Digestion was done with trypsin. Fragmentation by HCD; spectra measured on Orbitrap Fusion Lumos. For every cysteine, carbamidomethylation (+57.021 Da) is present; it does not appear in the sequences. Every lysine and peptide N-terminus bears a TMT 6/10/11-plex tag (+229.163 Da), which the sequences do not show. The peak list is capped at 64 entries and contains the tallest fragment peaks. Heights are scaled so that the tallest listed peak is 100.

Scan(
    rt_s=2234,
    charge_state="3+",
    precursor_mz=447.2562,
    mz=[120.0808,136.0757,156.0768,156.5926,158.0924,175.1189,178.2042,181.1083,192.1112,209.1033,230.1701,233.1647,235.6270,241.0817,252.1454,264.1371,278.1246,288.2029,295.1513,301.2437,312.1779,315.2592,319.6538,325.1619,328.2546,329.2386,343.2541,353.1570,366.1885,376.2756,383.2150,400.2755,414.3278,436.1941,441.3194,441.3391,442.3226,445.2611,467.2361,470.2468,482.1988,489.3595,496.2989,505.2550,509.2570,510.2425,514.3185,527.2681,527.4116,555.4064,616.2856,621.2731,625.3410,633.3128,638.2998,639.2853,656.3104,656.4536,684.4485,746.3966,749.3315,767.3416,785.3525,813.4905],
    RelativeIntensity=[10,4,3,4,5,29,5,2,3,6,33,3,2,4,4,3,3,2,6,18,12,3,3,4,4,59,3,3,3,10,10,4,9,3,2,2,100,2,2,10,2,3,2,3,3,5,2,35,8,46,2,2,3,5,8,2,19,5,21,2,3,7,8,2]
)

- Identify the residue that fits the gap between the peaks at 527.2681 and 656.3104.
  A difference of 129.0423 is observed; it matches glutamate (E), residue mass 129.0426.

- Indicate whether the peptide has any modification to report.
  No modification to report.

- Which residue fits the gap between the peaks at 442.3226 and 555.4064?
  Between the peaks lies a gap of 113.0838, matching leucine or isoleucine (L/I), for which the residue mass is 113.0841.

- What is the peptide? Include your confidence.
  VLLEEGSAHR (99%)

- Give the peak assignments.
    175.1189 y1
  312.1779 y2
  156.5926 y2(2+)
  383.2150 y3
  192.1112 y3(2+)
  470.2468 y4
  235.6270 y4(2+)
  527.2681 y5
  264.1371 y5(2+)
  656.3104 y6
  785.3525 y7
  329.2386 b1
  442.3226 b2
  555.4064 b3
  684.4485 b4
  813.4905 b5
  158.0924 y1-NH3
  295.1513 y2-NH3
  366.1885 y3-NH3
  509.2570 y5-H2O
  510.2425 y5-NH3
  638.2998 y6-H2O
  639.2853 y6-NH3
  319.6538 y6-H2O(2+)
  767.3416 y7-H2O
  301.2437 a1
  414.3278 a2
  527.4116 a3
  656.4536 a4
  181.1083 internal AH-CO
  209.1033 internal AH
  353.1570 internal GSAH
  230.1701 cleaved tag

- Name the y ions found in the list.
  y1, y2, y3, y4, y5, y6 and y7.